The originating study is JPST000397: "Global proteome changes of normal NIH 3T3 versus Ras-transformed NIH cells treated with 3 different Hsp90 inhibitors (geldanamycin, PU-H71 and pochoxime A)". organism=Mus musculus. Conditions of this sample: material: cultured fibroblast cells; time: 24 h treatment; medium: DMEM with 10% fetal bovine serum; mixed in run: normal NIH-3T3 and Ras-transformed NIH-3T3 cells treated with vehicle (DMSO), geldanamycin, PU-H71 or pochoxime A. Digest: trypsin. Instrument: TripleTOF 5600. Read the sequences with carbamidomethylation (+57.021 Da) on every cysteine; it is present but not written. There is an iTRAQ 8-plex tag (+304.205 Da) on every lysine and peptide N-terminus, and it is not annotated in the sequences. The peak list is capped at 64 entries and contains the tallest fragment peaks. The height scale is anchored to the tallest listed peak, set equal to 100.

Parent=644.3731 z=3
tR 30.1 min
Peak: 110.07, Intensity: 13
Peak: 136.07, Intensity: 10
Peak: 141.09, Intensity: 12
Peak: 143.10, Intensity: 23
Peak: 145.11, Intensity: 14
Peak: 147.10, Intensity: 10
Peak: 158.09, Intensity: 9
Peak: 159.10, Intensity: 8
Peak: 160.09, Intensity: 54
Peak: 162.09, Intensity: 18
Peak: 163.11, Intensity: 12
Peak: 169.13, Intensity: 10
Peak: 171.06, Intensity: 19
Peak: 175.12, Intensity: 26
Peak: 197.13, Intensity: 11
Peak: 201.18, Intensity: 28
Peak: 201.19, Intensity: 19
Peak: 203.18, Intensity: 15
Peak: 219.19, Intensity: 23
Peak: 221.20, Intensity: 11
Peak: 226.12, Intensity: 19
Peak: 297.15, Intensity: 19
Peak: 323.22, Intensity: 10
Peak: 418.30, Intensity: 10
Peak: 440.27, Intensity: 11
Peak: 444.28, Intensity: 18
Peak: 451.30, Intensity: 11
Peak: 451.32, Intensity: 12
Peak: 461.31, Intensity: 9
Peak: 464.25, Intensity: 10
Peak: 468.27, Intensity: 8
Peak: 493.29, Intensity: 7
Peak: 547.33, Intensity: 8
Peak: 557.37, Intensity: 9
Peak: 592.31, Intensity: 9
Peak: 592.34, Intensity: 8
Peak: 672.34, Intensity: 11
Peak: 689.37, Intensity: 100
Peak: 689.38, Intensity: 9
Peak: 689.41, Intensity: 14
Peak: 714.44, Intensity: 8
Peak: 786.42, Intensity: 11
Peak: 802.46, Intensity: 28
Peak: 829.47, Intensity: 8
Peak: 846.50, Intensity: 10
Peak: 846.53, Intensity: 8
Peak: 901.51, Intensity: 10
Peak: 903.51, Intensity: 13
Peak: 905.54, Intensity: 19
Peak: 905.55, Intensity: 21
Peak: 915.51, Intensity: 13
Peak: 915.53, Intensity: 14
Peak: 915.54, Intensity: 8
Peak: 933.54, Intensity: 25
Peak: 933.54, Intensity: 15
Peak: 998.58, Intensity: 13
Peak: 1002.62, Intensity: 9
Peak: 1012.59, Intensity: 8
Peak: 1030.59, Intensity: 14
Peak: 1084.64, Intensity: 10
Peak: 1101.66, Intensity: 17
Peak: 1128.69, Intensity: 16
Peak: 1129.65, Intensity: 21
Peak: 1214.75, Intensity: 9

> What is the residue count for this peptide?
The peptide has 15 residues.

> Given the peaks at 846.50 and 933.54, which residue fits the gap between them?
Measured gap 87.04 versus residue mass 87.03: a match to serine (S).

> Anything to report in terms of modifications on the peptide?
The answer is no.

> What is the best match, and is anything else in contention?
RLASNSPVLPQAFAR, almost certain

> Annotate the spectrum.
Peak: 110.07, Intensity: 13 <unassigned>
Peak: 136.07, Intensity: 10 <unassigned>
Peak: 141.09, Intensity: 12 <unassigned>
Peak: 143.10, Intensity: 23 <unassigned>
Peak: 145.11, Intensity: 14 <unassigned>
Peak: 147.10, Intensity: 10 <unassigned>
Peak: 158.09, Intensity: 9 <y1-NH3>
Peak: 159.10, Intensity: 8 <unassigned>
Peak: 160.09, Intensity: 54 <unassigned>
Peak: 162.09, Intensity: 18 <unassigned>
Peak: 163.11, Intensity: 12 <unassigned>
Peak: 169.13, Intensity: 10 <unassigned>
Peak: 171.06, Intensity: 19 <unassigned>
Peak: 175.12, Intensity: 26 <y1>
Peak: 197.13, Intensity: 11 <unassigned>
Peak: 201.18, Intensity: 28 <unassigned>
Peak: 201.19, Intensity: 19 <unassigned>
Peak: 203.18, Intensity: 15 <unassigned>
Peak: 219.19, Intensity: 23 <unassigned>
Peak: 221.20, Intensity: 11 <unassigned>
Peak: 226.12, Intensity: 19 <unassigned>
Peak: 297.15, Intensity: 19 <int(PQA)>
Peak: 323.22, Intensity: 10 <b3++>
Peak: 418.30, Intensity: 10 <unassigned>
Peak: 440.27, Intensity: 11 <unassigned>
Peak: 444.28, Intensity: 18 <unassigned>
Peak: 451.30, Intensity: 11 <unassigned>
Peak: 451.32, Intensity: 12 <unassigned>
Peak: 461.31, Intensity: 9 <b1>
Peak: 464.25, Intensity: 10 <y4>
Peak: 468.27, Intensity: 8 <unassigned>
Peak: 493.29, Intensity: 7 <unassigned>
Peak: 547.33, Intensity: 8 <unassigned>
Peak: 557.37, Intensity: 9 <b2-NH3>
Peak: 592.31, Intensity: 9 <y5>
Peak: 592.34, Intensity: 8 <unassigned>
Peak: 672.34, Intensity: 11 <y6-NH3>
Peak: 689.37, Intensity: 100 <y6>
Peak: 689.38, Intensity: 9 <unassigned>
Peak: 689.41, Intensity: 14 <unassigned>
Peak: 714.44, Intensity: 8 <b4-H2O>
Peak: 786.42, Intensity: 11 <unassigned>
Peak: 802.46, Intensity: 28 <y7>
Peak: 829.47, Intensity: 8 <b5-NH3>
Peak: 846.50, Intensity: 10 <b5>
Peak: 846.53, Intensity: 8 <unassigned>
Peak: 901.51, Intensity: 10 <y8>
Peak: 903.51, Intensity: 13 <unassigned>
Peak: 905.54, Intensity: 19 <a6>
Peak: 905.55, Intensity: 21 <unassigned>
Peak: 915.51, Intensity: 13 <unassigned>
Peak: 915.53, Intensity: 14 <b6-H2O>
Peak: 915.54, Intensity: 8 <unassigned>
Peak: 933.54, Intensity: 25 <unassigned>
Peak: 933.54, Intensity: 15 <b6>
Peak: 998.58, Intensity: 13 <y9>
Peak: 1002.62, Intensity: 9 <unassigned>
Peak: 1012.59, Intensity: 8 <b7-H2O>
Peak: 1030.59, Intensity: 14 <b7>
Peak: 1084.64, Intensity: 10 <unassigned>
Peak: 1101.66, Intensity: 17 <a8>
Peak: 1128.69, Intensity: 16 <unassigned>
Peak: 1129.65, Intensity: 21 <b8>
Peak: 1214.75, Intensity: 9 <unassigned>

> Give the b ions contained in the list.
b1, b3, b5, b6, b7 and b8.

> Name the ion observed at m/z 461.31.
Identity of m/z 461.31: b1 - the first residue (R), charge 1+.

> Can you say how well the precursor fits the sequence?
A theoretical m/z of 644.3758 puts the error at -4.2 ppm.